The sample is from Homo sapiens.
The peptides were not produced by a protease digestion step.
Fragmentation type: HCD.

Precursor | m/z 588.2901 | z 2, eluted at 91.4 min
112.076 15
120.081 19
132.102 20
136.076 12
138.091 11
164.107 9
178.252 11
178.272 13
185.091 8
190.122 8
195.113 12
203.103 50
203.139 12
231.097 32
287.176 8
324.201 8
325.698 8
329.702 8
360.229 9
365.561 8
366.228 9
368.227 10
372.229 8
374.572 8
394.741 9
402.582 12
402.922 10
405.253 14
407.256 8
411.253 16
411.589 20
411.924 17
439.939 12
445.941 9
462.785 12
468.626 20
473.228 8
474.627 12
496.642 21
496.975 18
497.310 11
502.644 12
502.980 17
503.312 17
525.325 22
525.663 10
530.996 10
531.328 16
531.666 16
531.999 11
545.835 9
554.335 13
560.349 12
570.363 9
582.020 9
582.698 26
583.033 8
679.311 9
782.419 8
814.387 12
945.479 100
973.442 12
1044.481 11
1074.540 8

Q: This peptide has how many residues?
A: Length: 9 residues.

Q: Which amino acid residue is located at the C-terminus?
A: That is leucine or isoleucine (L/I).

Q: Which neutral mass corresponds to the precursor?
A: That works out to 1174.566 Da: (m/z − 1.00728) × 2.

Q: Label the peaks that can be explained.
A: Imm-F = 120.081, y1 = 132.102, Imm-Y = 136.076, a2 = 203.103, y2 = 203.139, b2 = 231.097, b5 = 679.311, y6 = 782.419, y7 = 945.479, b7 = 973.442, b8 = 1044.481

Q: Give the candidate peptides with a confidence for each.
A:
1) TEYERFFAL 99%

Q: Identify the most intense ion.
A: m/z 945.479 represents y7, namely the last 7 residues (YERFFAL), charge 1+.